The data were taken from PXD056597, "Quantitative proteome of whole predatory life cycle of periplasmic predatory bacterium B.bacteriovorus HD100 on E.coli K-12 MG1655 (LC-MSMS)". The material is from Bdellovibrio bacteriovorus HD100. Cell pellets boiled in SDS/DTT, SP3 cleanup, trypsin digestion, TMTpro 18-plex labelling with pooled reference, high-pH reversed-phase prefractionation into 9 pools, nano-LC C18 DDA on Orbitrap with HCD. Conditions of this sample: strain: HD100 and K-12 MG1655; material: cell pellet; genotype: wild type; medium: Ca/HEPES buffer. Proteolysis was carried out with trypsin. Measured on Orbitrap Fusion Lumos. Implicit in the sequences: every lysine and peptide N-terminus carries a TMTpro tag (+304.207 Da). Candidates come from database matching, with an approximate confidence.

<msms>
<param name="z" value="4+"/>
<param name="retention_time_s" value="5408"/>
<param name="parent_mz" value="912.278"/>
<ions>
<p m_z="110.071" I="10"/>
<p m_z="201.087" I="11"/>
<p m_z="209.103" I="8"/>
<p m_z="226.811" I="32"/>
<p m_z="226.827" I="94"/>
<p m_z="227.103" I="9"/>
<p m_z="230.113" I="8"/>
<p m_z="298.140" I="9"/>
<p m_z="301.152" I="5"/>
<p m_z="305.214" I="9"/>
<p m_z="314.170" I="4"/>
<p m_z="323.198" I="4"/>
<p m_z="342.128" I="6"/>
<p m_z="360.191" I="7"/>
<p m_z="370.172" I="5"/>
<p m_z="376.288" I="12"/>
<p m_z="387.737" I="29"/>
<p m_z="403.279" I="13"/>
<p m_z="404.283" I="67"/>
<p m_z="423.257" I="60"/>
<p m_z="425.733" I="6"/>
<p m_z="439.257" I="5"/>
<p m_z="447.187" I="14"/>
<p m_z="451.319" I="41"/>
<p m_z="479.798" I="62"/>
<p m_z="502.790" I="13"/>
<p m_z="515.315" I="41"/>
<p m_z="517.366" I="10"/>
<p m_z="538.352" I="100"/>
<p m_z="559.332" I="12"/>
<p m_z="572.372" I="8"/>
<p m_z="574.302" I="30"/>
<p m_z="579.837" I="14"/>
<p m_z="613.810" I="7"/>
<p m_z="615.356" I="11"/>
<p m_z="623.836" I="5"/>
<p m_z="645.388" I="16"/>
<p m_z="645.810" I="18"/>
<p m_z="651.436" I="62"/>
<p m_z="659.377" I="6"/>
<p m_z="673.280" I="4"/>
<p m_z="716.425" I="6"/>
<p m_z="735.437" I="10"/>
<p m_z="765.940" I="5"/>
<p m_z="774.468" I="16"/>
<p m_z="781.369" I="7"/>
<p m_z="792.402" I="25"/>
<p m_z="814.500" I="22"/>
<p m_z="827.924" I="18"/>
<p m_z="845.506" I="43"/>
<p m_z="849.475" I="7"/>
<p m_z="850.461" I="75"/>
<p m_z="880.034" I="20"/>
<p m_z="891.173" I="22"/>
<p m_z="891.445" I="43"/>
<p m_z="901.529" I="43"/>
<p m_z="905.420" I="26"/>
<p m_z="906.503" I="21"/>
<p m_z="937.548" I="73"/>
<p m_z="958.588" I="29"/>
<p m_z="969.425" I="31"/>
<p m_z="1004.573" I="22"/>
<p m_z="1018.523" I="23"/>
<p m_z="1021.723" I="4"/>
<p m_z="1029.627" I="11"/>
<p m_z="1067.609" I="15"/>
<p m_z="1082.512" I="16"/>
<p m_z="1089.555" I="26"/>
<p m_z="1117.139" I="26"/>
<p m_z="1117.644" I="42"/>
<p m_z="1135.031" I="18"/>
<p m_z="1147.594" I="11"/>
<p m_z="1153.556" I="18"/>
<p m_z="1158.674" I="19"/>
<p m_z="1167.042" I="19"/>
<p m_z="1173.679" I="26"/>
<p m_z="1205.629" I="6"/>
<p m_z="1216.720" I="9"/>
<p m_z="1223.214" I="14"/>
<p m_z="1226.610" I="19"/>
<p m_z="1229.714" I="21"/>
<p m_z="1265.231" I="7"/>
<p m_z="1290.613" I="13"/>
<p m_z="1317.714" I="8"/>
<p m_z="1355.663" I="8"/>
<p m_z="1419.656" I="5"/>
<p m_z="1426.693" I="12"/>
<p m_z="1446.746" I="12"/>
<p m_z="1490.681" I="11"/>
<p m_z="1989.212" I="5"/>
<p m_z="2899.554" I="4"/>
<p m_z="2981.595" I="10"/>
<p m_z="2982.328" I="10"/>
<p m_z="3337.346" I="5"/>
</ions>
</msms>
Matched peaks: y1 +K 451.319 | y2 +S 538.352 | y3 +L 651.436 | y4 +Y 814.500 | y5 +S 901.529 | b1 +V 404.283 | b2 +L 517.366 | b4 +QE 774.468 | b5 +A 845.506 | b6 +L 958.588 | b7 +A 1029.627 | b8 +E 1158.674 | b9 +A 1229.714 | b11(2+) +PK 880.034 | b12(2+) +D 937.548 | b14(2+) +PY 1067.609 | b15(2+) +V 1117.139 | b16(2+) +L 1173.679 | b17(2+) +V 1223.214 | b18-NH3(2+) 1265.231 | a1 376.288 | internal-EAP 298.140 | internal-TQA 301.152 | internal-EAL 314.170 | internal-PYV 360.191 | internal-PKD 645.388 | internal-APKD 716.425 | internal-PKDPYV 1004.573 | tag ion 305.214 | b15(2+) 13C 1117.644
Best candidate: VLQEALAEAPKDPYVLVTQASYLSK
Assignment confidence: very high
Other possibilities: nothing close
Molecular formula: C149[13C]21H276N32[15N]6O48
Monoisotopic mass: 3645.0851 Da
Matched intensity: 42%
From protein: Uncharacterized protein (Bd3119, Q6MIN4)
Species: Bdellovibrio bacteriovorus
Order taken from the database: Q3-E4, P10-K11, P13-Y14, T18-A20
Another precursor seems to contribute: VPAYDPEAVAEHAIGMM(+15.99)MTLNR, 3+, precursor 912.79. Ions: b3 572.372 | b4 735.437 | y6 781.369 | b5 850.461 | y8 969.425 | y9 1082.512 | b8 1147.594 | y10 1153.556 | y11 1290.613 | y12 1419.656 | b11 1446.746